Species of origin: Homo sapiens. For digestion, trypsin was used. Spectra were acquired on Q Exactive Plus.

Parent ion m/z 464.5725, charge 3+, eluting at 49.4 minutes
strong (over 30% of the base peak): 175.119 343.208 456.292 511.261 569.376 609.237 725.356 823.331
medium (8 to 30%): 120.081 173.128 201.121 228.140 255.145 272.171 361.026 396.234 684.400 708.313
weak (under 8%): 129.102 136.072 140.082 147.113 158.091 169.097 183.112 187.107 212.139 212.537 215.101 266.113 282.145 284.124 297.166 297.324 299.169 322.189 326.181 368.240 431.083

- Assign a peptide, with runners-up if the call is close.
  RAS(ph)VDVDLLAPR, 0.99

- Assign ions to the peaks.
  158.091 is y(1)-NH3, 169.097 is int. AP, 175.119 is y(1), 187.107 is int. VD-CO, 215.101 is int. VD, 255.145 is y(2)-NH3, 272.171 is y(2), 297.166 is b(3)-H3PO4, 326.181 is y(3)-NH3, 343.208 is y(3), 396.234 is b(4)-H3PO4, 456.292 is y(4), 511.261 is b(5)-H3PO4, 569.376 is y(5), 609.237 is b(5), 684.400 is y(6), 708.313 is b(6), 725.356 is b(7)-H3PO4, 823.331 is b(7)